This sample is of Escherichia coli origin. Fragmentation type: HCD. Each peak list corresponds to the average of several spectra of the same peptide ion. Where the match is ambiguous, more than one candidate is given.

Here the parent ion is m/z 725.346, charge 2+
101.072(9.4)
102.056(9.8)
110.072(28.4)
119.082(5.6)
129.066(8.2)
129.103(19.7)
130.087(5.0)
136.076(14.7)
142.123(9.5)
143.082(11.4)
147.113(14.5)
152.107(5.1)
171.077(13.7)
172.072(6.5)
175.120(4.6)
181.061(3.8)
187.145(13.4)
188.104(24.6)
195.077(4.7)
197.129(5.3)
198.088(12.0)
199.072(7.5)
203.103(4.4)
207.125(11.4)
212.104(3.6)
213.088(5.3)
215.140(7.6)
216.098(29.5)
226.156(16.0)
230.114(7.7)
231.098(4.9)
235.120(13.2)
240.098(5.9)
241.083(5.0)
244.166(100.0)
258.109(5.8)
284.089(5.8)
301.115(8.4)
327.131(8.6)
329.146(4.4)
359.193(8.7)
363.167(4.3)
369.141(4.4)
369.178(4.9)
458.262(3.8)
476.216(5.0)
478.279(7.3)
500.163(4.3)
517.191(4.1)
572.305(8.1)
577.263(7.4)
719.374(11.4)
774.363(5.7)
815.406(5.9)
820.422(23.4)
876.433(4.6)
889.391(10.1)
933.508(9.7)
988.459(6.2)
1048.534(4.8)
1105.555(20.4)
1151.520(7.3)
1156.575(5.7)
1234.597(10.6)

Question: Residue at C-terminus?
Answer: K, lysine.

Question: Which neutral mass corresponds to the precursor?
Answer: First m/z − 1.00728, then × 2: 1448.677 Da.

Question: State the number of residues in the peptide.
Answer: Its length is 13 residues.

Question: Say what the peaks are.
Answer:
ion	m/z
y2	244.166
b2	216.098
a2	188.104
y7	820.422
y10	1105.555
y1-H2O	129.103
y2-H2O	226.156
y1	147.113
internal-IT-CO	187.145
b2-H2O	198.088
y6	719.374
y11	1234.597
Imm-E	102.056
y8	933.508
y3	359.193
b3-H2O	327.131
y5	572.305
internal-IT	215.140
b2-NH3	199.072
internal-IT-H2O	197.129
internal-DP	213.088
y1-NH3	130.087
internal-FNVD	476.216
internal-TE	231.098
y9	1048.534
internal-NVD	329.146
internal-TE-CO	203.103
internal-TFN	363.167
b5-NH3	500.163
b5	517.191
y4	458.262

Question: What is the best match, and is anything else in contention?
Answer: NTEGDITFNVDPK (high, 99%)

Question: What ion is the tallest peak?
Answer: Peak at m/z 244.166, assigned y2: the last 2 residues (PK), charge 1+.